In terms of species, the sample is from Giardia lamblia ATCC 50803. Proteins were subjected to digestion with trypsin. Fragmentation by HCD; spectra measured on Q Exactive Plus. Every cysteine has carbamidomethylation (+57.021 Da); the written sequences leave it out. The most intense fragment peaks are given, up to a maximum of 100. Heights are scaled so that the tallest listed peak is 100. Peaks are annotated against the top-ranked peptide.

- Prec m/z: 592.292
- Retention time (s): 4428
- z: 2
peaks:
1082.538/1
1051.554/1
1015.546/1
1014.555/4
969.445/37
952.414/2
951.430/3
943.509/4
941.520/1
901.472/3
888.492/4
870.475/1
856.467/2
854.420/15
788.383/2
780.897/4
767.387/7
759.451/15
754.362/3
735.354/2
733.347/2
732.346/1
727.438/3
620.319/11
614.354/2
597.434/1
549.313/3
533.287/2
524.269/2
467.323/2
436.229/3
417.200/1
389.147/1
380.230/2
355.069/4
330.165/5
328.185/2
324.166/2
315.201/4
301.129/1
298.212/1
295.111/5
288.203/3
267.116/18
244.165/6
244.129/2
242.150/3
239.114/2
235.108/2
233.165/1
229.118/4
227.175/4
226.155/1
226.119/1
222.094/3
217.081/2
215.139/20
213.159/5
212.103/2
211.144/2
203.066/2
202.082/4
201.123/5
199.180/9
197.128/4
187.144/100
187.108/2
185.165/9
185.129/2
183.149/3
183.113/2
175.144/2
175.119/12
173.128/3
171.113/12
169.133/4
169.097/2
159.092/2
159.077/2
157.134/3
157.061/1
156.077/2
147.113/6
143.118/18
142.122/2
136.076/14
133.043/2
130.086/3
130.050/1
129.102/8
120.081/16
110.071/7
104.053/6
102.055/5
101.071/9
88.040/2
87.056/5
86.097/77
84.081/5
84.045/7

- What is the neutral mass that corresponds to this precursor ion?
  Multiplying (m/z − 1.00728) by 2 gives a neutral mass of 1182.569 Da.

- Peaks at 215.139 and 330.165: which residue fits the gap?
  Here the gap is 115.026, a match for aspartate (D) with its residue mass of 115.027.

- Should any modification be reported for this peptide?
  No.

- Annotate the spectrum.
  86.097 imm L/I; 87.056 imm N; 88.040 imm D; 104.053 imm M; 120.081 imm F; 175.119 y1; 187.144 a2; 197.128 b2-H2O; 201.123 internal LD-CO; 202.082 internal SN; 203.066 internal DS; 215.139 b2; 229.118 internal LD; 235.108 internal SF; 288.203 y2; 330.165 b3; 417.200 b4; 533.287 y4; 620.319 y5; 767.387 y6; 854.420 y7; 951.430 y8-H2O; 952.414 y8-NH3; 969.445 y8; 1082.538 y9

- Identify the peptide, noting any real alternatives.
  TLDSFSNMLR - 99%

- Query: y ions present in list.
  y1, y2, y4, y5, y6, y7, y8 and y9.

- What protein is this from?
  Uncharacterized protein (GL50803_00137603, A0A644FBM3, Giardia intestinalis), residues 332 to 341.

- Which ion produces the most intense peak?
  At m/z 187.144 the ion is a2, which denotes the first 2 residues (TL), charge 1+, minus CO.